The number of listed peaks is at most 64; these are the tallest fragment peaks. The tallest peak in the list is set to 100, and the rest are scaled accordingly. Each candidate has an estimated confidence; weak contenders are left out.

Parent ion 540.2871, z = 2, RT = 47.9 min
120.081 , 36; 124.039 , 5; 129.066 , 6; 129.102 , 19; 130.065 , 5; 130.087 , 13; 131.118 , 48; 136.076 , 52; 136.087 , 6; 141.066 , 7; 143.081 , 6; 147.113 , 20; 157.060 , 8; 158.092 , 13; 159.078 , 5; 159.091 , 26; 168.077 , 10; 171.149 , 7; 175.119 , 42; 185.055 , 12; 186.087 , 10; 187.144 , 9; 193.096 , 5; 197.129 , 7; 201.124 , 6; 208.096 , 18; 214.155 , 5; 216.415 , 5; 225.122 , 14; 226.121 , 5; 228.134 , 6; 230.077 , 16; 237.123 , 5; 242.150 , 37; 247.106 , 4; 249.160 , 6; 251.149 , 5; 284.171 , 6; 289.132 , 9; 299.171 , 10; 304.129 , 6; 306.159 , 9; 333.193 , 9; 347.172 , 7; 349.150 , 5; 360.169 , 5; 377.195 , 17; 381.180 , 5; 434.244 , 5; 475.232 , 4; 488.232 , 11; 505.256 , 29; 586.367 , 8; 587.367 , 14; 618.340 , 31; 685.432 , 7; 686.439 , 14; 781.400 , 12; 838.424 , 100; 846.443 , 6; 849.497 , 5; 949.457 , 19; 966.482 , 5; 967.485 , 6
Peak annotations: y1 175.119 | y2 306.159 | y3 377.195 | y4 505.256 | y5 618.340 | y6 781.400 | y7 838.424 | y8 966.482 | b2 242.150 | b3 299.171 | y1-NH3 158.092 | y2-NH3 289.132 | y3-NH3 360.169 | y4-NH3 488.232 | y8-NH3 949.457 | y8-NH3²⁺ 475.232 | b2-NH3 225.122 | a2 214.155 | internal-QG 186.087 | internal-QGY 349.150 | Imm-Y 136.076
Proposed peptide: LQGYIQAMR
Certainty: high, 99%
Mods: none; Formula: C47H78N14O13S; Theoretical neutral mass: 1078.5593 Da; Precursor mass error: +0.3 ppm; Backbone bonds with an ion: 8 of 8; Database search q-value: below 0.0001; Source protein: LacI-family transcriptional regulator (cytR, B4F174); Protein positions: 204-212

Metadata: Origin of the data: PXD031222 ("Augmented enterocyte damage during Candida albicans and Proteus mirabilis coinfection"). The study's record names Candida albicans and Proteus mirabilis HI4320. The sample: strain: HI4320; medium: KBM cell culture medium; treatment: none (unconditioned medium); time: 5 h. enzyme=trypsin. Measured on Q Exactive HF.